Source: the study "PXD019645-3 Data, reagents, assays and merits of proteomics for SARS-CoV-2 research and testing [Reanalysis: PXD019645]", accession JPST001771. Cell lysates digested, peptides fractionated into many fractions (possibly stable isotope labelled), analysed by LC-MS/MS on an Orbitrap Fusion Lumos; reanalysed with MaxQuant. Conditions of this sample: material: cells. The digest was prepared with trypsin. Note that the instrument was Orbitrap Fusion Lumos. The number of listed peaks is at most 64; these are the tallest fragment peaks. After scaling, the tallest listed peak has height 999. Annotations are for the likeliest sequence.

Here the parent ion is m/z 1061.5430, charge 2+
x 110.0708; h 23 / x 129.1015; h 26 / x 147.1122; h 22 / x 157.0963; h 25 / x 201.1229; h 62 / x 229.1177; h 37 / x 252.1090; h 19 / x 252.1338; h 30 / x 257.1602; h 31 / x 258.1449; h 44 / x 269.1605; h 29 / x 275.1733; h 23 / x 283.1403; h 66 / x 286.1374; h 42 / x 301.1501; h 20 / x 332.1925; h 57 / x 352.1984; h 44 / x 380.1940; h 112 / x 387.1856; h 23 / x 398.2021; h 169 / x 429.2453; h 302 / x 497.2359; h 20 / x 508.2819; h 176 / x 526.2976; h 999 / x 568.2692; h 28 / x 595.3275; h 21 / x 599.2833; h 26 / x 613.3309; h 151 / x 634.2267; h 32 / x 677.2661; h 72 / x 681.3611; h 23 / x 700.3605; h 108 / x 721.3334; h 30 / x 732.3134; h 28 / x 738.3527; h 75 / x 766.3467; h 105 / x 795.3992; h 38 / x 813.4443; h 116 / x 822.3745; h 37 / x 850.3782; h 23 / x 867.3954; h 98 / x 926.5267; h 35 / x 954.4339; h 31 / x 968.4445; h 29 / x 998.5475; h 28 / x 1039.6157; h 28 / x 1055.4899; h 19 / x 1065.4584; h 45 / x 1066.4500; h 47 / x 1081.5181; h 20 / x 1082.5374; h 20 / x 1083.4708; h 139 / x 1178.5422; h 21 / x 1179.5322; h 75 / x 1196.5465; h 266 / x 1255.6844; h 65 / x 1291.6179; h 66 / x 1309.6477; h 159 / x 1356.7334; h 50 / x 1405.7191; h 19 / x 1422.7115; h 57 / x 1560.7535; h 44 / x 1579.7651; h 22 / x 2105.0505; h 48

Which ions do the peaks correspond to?
526.2976 = y(5), 429.2453 = y(4), 1196.5465 = b(11), 1309.6477 = b(12), 613.3309 = y(6), 1083.4708 = b(10), 813.4443 = y(8), 380.1940 = PPGQ internal, 700.3605 = y(7), 766.3467 = b(7), 867.3954 = b(8), 1179.5322 = b(11)-NH3, 738.3527 = a(7), 1291.6179 = b(12)-H2O, 283.1403 = PGQ internal, 1255.6844 = y(12), 201.1229 = a(2), 1422.7115 = b(13), 332.1925 = y(3), 1356.7334 = y(13), 1066.4500 = b(10)-NH3, 1065.4584 = b(10)-H2O, 258.1449 = a(3), 286.1374 = b(3), 229.1177 = b(2), 926.5267 = y(9), 954.4339 = b(9), 257.1602 = y(2)-H2O, 252.1338 = PPG internal, 1039.6157 = y(10), 129.1015 = y(1)-H2O, 387.1856 = b(4), 110.0708 = immonium H, 850.3782 = b(8)-NH3, 275.1733 = y(2), 1579.7651 = b(15)-NH3, 147.1122 = y(1), 595.3275 = y(6)-H2O, 1178.5422 = b(11)-H2O, 497.2359 = b(5)-H2O, 252.1090 = NH internal

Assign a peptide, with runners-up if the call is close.
DLGTQNHTSELILSSPPGQK 99%